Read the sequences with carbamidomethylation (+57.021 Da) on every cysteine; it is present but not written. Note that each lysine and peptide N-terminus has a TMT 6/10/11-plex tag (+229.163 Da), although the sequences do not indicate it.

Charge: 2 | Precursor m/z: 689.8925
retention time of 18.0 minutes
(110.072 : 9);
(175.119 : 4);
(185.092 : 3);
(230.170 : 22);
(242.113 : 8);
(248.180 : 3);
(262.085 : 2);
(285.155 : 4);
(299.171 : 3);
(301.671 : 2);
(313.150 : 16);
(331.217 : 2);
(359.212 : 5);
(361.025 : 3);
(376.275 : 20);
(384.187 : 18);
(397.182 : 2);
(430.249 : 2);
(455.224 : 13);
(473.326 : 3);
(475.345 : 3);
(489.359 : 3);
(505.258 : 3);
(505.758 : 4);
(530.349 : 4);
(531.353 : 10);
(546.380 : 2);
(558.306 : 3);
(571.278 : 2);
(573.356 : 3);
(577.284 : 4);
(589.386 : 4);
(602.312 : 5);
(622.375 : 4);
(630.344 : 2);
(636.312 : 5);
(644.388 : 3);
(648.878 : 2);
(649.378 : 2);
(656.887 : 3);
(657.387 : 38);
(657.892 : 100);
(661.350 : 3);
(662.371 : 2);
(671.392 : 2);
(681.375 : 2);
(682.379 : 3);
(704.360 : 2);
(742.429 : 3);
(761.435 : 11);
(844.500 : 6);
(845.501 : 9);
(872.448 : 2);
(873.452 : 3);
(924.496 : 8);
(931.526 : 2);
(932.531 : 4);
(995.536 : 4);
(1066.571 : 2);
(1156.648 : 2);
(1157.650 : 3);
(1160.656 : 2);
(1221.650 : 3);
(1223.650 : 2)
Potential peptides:
  EAQLAM[Oxidation]NK (prob. 0.90)
Modifications: oxidation on M6; Monoisotopic mass: 1377.7692 Da; Share of listed intensity explained: 38%; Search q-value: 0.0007; Residues whose order the peaks leave open: M6-N7
Peak labels:
(110.072 : 9) ?;
(175.119 : 4) ?;
(185.092 : 3) ?;
(230.170 : 22) intact tag;
(242.113 : 8) ?;
(248.180 : 3) ?;
(262.085 : 2) ?;
(285.155 : 4) ?;
(299.171 : 3) ?;
(301.671 : 2) ?;
(313.150 : 16) ?;
(331.217 : 2) a1;
(359.212 : 5) b1;
(361.025 : 3) ?;
(376.275 : 20) y1;
(384.187 : 18) ?;
(397.182 : 2) ?;
(430.249 : 2) b2;
(455.224 : 13) ?;
(473.326 : 3) ?;
(475.345 : 3) ?;
(489.359 : 3) ?;
(505.258 : 3) ?;
(505.758 : 4) ?;
(530.349 : 4) ?;
(531.353 : 10) ?;
(546.380 : 2) ?;
(558.306 : 3) b3;
(571.278 : 2) ?;
(573.356 : 3) y3-CH4SO;
(577.284 : 4) ?;
(589.386 : 4) ?;
(602.312 : 5) ?;
(622.375 : 4) ?;
(630.344 : 2) ?;
(636.312 : 5) ?;
(644.388 : 3) y4-CH4SO;
(648.878 : 2) ?;
(649.378 : 2) ?;
(656.887 : 3) ?;
(657.387 : 38) ?;
(657.892 : 100) precursor-CH4SO^2+;
(661.350 : 3) ?;
(662.371 : 2) ?;
(671.392 : 2) b4;
(681.375 : 2) precursor-NH3^2+;
(682.379 : 3) ?;
(704.360 : 2) ?;
(742.429 : 3) b5;
(761.435 : 11) ?;
(844.500 : 6) ?;
(845.501 : 9) ?;
(872.448 : 2) ?;
(873.452 : 3) ?;
(924.496 : 8) ?;
(931.526 : 2) ?;
(932.531 : 4) ?;
(995.536 : 4) ?;
(1066.571 : 2) ?;
(1156.648 : 2) ?;
(1157.650 : 3) ?;
(1160.656 : 2) ?;
(1221.650 : 3) ?;
(1223.650 : 2) ?

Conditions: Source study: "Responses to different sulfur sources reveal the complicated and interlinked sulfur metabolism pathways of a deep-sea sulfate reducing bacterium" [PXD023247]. The sample was obtained from Oceanidesulfovibrio marinus. Protease for the digest: trypsin. How were the spectra acquired? On Q Exactive Plus, using HCD.